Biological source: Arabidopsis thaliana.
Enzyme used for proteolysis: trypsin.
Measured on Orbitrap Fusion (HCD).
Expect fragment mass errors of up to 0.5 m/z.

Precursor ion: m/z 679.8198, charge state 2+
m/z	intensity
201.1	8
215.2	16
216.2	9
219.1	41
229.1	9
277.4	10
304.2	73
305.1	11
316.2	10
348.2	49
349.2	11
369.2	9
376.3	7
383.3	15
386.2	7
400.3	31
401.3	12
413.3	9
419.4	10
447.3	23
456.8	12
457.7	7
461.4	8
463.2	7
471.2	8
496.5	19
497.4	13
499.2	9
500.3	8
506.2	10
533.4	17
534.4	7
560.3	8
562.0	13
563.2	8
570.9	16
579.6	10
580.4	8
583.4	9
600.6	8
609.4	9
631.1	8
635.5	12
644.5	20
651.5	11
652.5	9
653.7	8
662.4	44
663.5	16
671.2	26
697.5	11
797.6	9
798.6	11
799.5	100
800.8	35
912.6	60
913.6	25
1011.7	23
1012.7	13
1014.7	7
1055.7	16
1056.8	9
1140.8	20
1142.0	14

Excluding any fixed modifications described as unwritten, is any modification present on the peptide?
Modifications to report: none.

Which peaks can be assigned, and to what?
304.2 = y(2) +ER, 533.4 = y(4) +ND, 662.4 = y(5) +E, 799.5 = y(6) +H, 400.3 = y(6)++, 912.6 = y(7) +L, 456.8 = y(7)++, 1011.7 = y(8) +V, 1140.8 = y(9) +E, 570.9 = y(9)++, 219.1 = b(2) +AF, 348.2 = b(3) +E, 447.3 = b(4) +V, 560.3 = b(5) +L, 697.5 = b(6) +H, 1055.7 = b(9) +END, 201.1 = b(2)-H2O, 419.4 = y(3) or a(4), 644.5 = y(10)++ or y(5)-H2O, 671.2 = parent-H2O++, 534.4 = y(4) iso1, 663.5 = y(5) iso1, 913.6 = y(7) iso1, 1012.7 = y(8) iso1, 1056.8 = b(9) iso1, 1142.0 = y(9) iso1

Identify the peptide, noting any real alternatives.
AFEVLHENDER
Assignment confidence: 99%

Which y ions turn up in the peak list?
y2, y4, y5, y6, y7, y8 and y9.

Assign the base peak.
The peak at m/z 799.5 belongs to y(6), i.e. the last 6 residues (HENDER), charge 1+.